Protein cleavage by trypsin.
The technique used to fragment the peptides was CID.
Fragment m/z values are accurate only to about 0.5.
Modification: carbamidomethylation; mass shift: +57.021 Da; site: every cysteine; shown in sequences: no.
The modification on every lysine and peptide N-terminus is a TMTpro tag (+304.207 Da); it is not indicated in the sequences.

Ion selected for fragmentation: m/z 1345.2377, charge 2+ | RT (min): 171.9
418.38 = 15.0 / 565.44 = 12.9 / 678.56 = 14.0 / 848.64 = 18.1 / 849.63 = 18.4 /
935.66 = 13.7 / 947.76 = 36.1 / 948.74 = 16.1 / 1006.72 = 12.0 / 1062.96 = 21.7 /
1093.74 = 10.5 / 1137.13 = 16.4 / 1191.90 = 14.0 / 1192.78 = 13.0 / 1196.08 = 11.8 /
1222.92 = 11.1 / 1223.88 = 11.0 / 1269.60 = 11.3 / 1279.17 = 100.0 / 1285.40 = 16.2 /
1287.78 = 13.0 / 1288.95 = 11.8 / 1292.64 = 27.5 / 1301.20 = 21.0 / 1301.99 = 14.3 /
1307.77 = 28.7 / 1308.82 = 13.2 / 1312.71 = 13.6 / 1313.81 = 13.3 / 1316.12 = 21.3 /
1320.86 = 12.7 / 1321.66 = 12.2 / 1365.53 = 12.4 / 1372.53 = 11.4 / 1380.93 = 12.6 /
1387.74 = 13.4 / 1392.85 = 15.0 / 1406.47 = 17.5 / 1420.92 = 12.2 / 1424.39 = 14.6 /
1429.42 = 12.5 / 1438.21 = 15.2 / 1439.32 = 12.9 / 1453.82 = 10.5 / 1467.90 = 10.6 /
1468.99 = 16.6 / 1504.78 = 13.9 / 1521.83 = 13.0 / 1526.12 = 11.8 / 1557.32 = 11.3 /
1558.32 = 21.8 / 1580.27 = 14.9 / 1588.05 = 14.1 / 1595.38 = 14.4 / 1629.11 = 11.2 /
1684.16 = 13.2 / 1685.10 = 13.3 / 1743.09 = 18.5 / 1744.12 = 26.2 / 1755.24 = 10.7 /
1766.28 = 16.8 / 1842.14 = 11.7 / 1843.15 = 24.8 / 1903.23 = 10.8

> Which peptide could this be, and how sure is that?
1. LPSSVFASEFEEDVGLLNK (firm)

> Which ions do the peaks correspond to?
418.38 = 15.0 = b1 / 565.44 = 12.9 = y2 / 678.56 = 14.0 = y3 / 848.64 = 18.1 = y5 / 849.63 = 18.4 = ? /
935.66 = 13.7 = b6 / 947.76 = 36.1 = y6 / 948.74 = 16.1 = y6 13C / 1006.72 = 12.0 = b7 / 1062.96 = 21.7 = ? /
1093.74 = 10.5 = b8 / 1137.13 = 16.4 = ? / 1191.90 = 14.0 = y8 / 1192.78 = 13.0 = y8 13C / 1196.08 = 11.8 = ? /
1222.92 = 11.1 = b9 / 1223.88 = 11.0 = ? / 1269.60 = 11.3 = ? / 1279.17 = 100.0 = ? / 1285.40 = 16.2 = ? /
1287.78 = 13.0 = ? / 1288.95 = 11.8 = ? / 1292.64 = 27.5 = ? / 1301.20 = 21.0 = ? / 1301.99 = 14.3 = ? /
1307.77 = 28.7 = ? / 1308.82 = 13.2 = ? / 1312.71 = 13.6 = ? / 1313.81 = 13.3 = ? / 1316.12 = 21.3 = ? /
1320.86 = 12.7 = y9 / 1321.66 = 12.2 = ? / 1365.53 = 12.4 = ? / 1372.53 = 11.4 = ? / 1380.93 = 12.6 = ? /
1387.74 = 13.4 = ? / 1392.85 = 15.0 = ? / 1406.47 = 17.5 = ? / 1420.92 = 12.2 = ? / 1424.39 = 14.6 = ? /
1429.42 = 12.5 = ? / 1438.21 = 15.2 = ? / 1439.32 = 12.9 = ? / 1453.82 = 10.5 = ? / 1467.90 = 10.6 = y10 /
1468.99 = 16.6 = ? / 1504.78 = 13.9 = ? / 1521.83 = 13.0 = ? / 1526.12 = 11.8 = ? / 1557.32 = 11.3 = ? /
1558.32 = 21.8 = ? / 1580.27 = 14.9 = ? / 1588.05 = 14.1 = ? / 1595.38 = 14.4 = ? / 1629.11 = 11.2 = ? /
1684.16 = 13.2 = ? / 1685.10 = 13.3 = ? / 1743.09 = 18.5 = b13 / 1744.12 = 26.2 = ? / 1755.24 = 10.7 = ? /
1766.28 = 16.8 = ? / 1842.14 = 11.7 = b14 / 1843.15 = 24.8 = ? / 1903.23 = 10.8 = ?

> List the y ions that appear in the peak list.
y2, y3, y5, y6, y8, y9 and y10.

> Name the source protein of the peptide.
Protein LTV1 homolog (LTV1, Q96GA3), residues 109 to 127.

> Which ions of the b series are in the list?
b1, b6, b7, b8, b9, b13 and b14.

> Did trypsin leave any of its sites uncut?
None.